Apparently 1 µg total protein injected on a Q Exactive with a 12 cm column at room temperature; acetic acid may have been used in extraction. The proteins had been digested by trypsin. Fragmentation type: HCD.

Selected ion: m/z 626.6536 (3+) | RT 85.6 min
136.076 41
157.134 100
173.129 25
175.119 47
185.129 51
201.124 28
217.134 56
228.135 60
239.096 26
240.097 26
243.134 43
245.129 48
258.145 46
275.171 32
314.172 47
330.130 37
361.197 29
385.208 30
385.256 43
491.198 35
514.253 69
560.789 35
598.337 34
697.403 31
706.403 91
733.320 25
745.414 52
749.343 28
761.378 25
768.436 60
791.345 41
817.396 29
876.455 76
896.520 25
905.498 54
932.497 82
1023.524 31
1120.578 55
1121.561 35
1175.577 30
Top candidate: ALEAEIMPFMDELIQK (confident, 99%)
Calculated mass: 1876.9315 Da; Intensity explained: 41%; Cleavages seen: 9 of 15; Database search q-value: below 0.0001; Precursor neutral mass: 1876.939 Da
Explained peaks:
y2 275.171
y6 745.414
y7 876.455
y8 1023.524
y9 1120.578
y9 2+ 560.789
b2 185.129
b3 314.172
b4 385.208
b5 514.253
y2-NH3 258.145
a2 157.134
internal EAE 330.130
internal PFMD 491.198
internal PFMDEL 733.320
Likely also present: TEQVMMALLSLINEPEPSHPIR, charge 4, m/z 627.08; its peaks: y1 175.119, y3 385.256, y6 706.403, b7 791.345, y8 932.497, y10 1175.577